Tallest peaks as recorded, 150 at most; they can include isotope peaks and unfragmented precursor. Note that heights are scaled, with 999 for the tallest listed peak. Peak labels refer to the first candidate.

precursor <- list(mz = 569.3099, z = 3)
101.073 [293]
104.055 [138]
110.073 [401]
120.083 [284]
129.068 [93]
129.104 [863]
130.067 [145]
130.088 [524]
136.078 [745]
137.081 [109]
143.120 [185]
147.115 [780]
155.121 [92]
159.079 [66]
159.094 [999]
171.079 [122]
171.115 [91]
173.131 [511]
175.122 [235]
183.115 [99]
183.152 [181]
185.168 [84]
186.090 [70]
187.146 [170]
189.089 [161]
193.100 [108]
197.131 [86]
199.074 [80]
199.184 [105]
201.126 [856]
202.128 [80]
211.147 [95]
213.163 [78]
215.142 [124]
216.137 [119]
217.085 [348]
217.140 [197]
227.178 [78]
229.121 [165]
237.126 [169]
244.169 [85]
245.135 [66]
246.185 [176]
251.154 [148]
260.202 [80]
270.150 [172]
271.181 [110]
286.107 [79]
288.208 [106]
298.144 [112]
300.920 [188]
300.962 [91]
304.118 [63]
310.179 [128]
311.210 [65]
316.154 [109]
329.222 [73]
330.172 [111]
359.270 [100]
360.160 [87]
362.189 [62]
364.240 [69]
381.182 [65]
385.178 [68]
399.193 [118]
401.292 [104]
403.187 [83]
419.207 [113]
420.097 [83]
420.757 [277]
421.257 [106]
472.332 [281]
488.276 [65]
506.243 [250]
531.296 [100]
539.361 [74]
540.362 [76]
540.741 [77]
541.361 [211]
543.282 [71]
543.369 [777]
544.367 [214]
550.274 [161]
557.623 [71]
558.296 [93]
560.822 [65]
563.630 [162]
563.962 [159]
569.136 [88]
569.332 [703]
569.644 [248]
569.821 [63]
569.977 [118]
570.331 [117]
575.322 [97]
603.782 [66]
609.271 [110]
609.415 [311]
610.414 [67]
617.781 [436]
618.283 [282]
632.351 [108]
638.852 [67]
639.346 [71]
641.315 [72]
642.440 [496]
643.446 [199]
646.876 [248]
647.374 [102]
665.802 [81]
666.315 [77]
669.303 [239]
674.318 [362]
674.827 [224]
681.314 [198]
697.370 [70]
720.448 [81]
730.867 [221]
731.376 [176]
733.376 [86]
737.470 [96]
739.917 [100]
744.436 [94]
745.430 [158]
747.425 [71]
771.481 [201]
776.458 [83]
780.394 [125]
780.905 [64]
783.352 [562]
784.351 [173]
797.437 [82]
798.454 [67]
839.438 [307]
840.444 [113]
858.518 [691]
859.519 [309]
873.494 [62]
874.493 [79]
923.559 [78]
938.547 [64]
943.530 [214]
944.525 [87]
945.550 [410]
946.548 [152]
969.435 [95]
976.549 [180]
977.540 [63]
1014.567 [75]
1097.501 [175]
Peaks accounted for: 101.07: imm(Q), 110.07: imm(H), 120.08: imm(F), 129.10: y1-H2O, 130.09: y1-NH3, 136.08: imm(Y), 137.08: imm(Y) M+1, 147.12: y1, 159.09: imm(W), 246.19: y2, 359.27: y3, 364.24: internal-HLL, 419.21: b3, 506.24: b4, 540.74: b8-NH3^2+, 563.63: precursor-NH3^3+, 563.96: precursor-NH3^3+ M+1, 609.27: b9-NH3^2+, 609.42: y5, 610.41: y5 M+1, 617.78: b9^2+, 618.28: b9^2+ M+1, 641.32: a5, 669.30: b5, 674.32: b10^2+, 720.45: y6-NH3, 730.87: b11^2+, 737.47: y6, 780.39: b12^2+, 783.35: b6, 784.35: b6 M+1, 923.56: y7, 969.44: b7, 1097.50: b8
Plausible peptides:
- RFDSYNWQHLLVK, 0.99
Formula: C80H116N22O20 | Precursor error: +20.1 ppm | Bonds covered: 10 of 12 | From protein: Transketolase (tkt, A0A1D2K664) | Location: 206-218 | Taxon: Brochothrix thermosphacta | Measured neutral mass: 1704.908 Da

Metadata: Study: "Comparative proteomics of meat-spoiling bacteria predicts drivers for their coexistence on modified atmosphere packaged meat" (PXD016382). Conditions of this sample: material: bacterial cells; medium: meat simulation medium; time: exponential growth phase. For digestion, trypsin was used. Acquisition details: instrument Q Exactive HF-X, fragmentation HCD.